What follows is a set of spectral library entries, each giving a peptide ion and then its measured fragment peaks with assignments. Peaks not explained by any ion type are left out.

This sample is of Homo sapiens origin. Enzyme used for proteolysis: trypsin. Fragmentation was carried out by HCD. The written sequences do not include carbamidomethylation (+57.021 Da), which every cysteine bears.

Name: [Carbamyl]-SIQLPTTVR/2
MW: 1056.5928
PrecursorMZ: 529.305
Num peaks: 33
101.07 9 immonium Q
131.05 1 b1
158.09 1 y1-NH3
173.13 23 TV-CO internal
175.12 12 y1
199.11 2 PT internal
201.12 15 TV internal
214.16 8 IQ-CO internal
226.12 23 b2-H2O
242.15 19 IQ internal
244.13 8 b2
257.16 1 y2-NH3
274.19 1 y2
282.15 3 PTT-H2O internal
287.17 8 y5++
300.16 2 PTT internal
355.16 2 b3-NH3
358.21 2 y3-NH3
372.19 6 b3
375.24 2 y3
398.74 3 y7-H2O++
399.23 2 PTTV internal
476.28 5 y4
555.33 6 y5-H2O
556.31 7 y5-NH3
573.34 100 y5
668.41 1 y6-H2O
669.39 2 y6-NH3
686.42 39 y6
796.47 4 y7-H2O
797.45 11 y7-NH3
814.48 32 y7
927.56 1 y8
Estimated probability: 99%